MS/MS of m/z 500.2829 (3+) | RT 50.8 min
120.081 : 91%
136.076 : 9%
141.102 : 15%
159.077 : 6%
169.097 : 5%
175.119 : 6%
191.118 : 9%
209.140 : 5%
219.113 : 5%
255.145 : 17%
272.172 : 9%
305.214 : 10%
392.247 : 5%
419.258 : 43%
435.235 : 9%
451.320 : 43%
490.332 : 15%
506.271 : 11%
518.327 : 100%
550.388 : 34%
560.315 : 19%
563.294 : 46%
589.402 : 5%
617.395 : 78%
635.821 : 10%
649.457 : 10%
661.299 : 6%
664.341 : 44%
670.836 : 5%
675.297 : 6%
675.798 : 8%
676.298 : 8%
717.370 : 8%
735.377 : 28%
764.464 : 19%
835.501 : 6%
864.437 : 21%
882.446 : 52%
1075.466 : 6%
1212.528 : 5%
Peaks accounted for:
* 175.119 = y1
* 272.172 = y2
* 435.235 = y3
* 506.271 = y4
* 563.294 = y5
* 664.341 = y6
* 735.377 = y7
* 882.446 = y8
* 419.258 = b1
* 518.327 = b2
* 617.395 = b3
* 764.464 = b4
* 835.501 = b5
* 255.145 = y2-NH3
* 717.370 = y7-H2O
* 864.437 = y8-H2O
* 490.332 = a2
* 589.402 = a3
* 159.077 = TG internal
* 191.118 = FA-CO internal
* 219.113 = FA internal
* 120.081 = imm. F
* 136.076 = imm. Y
* 305.214 = intact tag
Best match: [TMTpro]-NVVFATGAYPR [very high, 99%]
Chemical formula: C63[13C]7H108N16[15N]2O18; Precursor error: +0.3 ppm; Explained intensity: 77%; Protein: Gamma-aminobutyric acid receptor subunit beta-3 (Gabrb3, P63080); Position in protein: 222-232; Organism: Mus musculus; Neutral mass: 1497.827 Da; Order taken from the database: none

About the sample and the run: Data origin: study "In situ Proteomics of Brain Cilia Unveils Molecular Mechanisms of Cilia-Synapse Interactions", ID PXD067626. Sampled organism(s): Mus musculus. Recorded for this sample: extract: streptavidin-enriched biotinylated proteins; fraction: fraction 9. Proteolytic enzyme: trypsin. Fragmentation used: HCD.